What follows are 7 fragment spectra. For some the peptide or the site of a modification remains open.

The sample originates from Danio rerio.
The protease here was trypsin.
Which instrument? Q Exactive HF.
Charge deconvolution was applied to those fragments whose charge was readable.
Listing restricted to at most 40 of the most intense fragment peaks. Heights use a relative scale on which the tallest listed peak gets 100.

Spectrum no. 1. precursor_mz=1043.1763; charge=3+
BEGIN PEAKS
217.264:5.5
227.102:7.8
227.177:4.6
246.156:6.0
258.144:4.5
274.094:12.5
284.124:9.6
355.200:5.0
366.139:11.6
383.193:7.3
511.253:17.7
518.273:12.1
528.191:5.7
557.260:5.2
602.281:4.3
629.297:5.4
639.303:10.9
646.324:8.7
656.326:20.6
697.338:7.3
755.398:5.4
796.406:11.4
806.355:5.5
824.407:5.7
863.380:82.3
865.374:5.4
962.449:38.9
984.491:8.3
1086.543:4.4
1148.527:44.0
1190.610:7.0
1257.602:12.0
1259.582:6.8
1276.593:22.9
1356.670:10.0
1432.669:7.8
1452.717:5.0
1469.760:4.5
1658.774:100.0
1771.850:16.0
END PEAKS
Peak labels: y2+ = 246.156; y5+ = 518.273; y6+ = 646.324; y7+ = 806.355; y8+ = 863.380; y9+ = 962.449; y10+ = 1148.527; y11+ = 1276.593; y13+ = 1432.669; y15+ = 1658.774; y16+ = 1771.850; b5+ = 557.260; b6+ = 656.326; b7+ = 755.398; b9+ = 984.491; b12+ = 1257.602; b13+ = 1356.670; b14+ = 1469.760; y6-NH3+ = 629.297; y11-NH3+ = 1259.582; b6-NH3+ = 639.303; b14-NH3+ = 1452.717; internal PE = 227.102; internal PEG = 284.124; internal PEGV = 383.193; internal PEGVQ = 511.253
Candidate sequences:
- DVLDNVVQTSDAVLPEGVQWVGC(cam)QGSQAR	99%
Mods: carbamidomethylation on C23
Cleavages seen: 16 of 28
From protein: Sulfhydryl oxidase (qsox1, B0UXN0)
Residues: 382-410

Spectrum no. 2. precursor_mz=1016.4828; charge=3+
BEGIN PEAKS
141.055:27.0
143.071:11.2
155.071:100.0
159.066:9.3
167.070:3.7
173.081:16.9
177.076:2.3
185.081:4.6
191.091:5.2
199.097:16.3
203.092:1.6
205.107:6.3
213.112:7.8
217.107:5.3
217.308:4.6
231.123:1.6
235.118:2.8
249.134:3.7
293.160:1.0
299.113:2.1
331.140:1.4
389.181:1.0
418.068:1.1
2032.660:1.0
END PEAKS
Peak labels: none
Candidate sequences: unidentified

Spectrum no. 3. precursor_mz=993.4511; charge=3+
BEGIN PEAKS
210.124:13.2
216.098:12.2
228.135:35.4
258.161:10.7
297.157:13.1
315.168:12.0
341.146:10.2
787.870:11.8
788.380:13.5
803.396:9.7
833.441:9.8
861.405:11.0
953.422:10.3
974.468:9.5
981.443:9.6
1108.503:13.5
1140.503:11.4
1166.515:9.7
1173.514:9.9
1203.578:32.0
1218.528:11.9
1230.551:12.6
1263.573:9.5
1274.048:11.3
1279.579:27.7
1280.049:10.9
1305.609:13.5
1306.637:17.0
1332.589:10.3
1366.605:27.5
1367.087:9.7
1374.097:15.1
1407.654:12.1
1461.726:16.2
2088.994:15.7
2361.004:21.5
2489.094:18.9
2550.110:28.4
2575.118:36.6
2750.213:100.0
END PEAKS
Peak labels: none
Candidate sequences: no peptide assigned

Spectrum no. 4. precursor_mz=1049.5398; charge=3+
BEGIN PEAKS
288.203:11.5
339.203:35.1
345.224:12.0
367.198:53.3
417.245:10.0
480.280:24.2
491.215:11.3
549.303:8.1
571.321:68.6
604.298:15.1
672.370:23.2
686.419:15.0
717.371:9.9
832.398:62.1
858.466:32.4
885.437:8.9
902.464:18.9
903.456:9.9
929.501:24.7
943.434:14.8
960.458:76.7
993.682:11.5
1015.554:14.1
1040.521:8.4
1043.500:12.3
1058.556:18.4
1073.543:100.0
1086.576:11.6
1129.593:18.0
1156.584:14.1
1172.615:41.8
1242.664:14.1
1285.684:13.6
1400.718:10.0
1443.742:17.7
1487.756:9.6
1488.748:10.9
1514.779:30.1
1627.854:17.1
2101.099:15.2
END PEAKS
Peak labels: y2+ = 288.203; y3+ = 345.224; y5+ = 571.321; y6+ = 672.370; y7+ = 832.398; y8+ = 960.458; y9+ = 1073.543; y10+ = 1172.615; y11+ = 1285.684; y12+ = 1400.718; y13+ = 1487.756; b4+ = 491.215; b5+ = 604.298; b8+ = 902.464; b9+ = 1015.554; b10+ = 1086.576; y8-NH3+ = 943.434; b8-NH3+ = 885.437; b11-NH3+ = 1156.584; y13+ isotope = 1488.748
Candidate sequences:
- VFEDIINAIASIAGSSASDLVLQC(cam)TPEGIR	99%
Mods: carbamidomethylation on C24
Cleavages seen: 16 of 29
From protein: Myomesin 2a (myom2a, E7EYE1)
Residues: 1195-1224

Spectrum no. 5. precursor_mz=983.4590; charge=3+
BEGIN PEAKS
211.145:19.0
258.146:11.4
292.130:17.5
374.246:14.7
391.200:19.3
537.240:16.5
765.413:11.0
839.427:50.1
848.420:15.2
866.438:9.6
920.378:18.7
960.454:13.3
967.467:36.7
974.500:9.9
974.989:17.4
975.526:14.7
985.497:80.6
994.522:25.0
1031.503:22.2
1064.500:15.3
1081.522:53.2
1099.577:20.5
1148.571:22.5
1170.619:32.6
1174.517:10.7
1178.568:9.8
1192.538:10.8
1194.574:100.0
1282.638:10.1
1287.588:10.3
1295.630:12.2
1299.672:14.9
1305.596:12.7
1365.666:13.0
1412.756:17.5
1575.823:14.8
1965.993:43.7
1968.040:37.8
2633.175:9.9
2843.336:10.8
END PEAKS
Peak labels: y3+ = 374.246; y6+ = 765.413; y8+ = 967.467; y9+ = 1081.522; y11+ = 1295.630; b12+ = 1305.596; y2-NH3+ = 258.146; y9-NH3+ = 1064.500; y12-NH3+ = 1365.666; b11-H2O+ = 1174.517; b12-H2O+ = 1287.588
Candidate sequences:
- ANYSLNTDDPTIFNSTLNSDYEVVQK	60%
- something else	40%

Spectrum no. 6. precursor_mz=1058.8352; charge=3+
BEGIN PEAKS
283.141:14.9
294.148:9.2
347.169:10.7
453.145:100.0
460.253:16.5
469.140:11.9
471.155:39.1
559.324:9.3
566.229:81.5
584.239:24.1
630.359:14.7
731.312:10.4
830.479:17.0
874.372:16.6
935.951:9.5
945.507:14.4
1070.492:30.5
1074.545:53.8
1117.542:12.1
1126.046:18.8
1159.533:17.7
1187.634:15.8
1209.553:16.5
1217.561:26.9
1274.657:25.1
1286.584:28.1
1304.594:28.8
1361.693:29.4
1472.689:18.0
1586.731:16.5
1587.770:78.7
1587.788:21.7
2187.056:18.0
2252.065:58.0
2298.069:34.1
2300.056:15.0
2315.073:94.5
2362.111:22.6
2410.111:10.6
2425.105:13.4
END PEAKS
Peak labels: none
Candidate sequences: none found

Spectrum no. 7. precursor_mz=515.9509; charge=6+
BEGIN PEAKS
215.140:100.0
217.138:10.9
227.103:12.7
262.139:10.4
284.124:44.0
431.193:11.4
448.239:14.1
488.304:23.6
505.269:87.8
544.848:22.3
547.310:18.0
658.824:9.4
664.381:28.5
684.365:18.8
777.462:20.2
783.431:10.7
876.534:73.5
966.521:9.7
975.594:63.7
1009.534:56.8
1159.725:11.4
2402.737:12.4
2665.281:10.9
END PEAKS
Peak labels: y2+ = 262.139; y4+ = 448.239; y5+ = 547.310; y6+ = 684.365; y7+ = 783.431; y9+ = 1009.534; y9++ = 505.269; b6+ = 664.381; b7+ = 777.462; b8+ = 876.534; b9+ = 975.594; b9++ = 488.304; b10++ = 544.848; b11+ = 1159.725; internal PE = 227.103; internal PAD = 284.124; internal FPAD = 431.193
Candidate sequences:
- ILSHNVIVVIAMLFPADFTPEVHVSVDK	90%
Mods: none
Cleavages seen: 12 of 27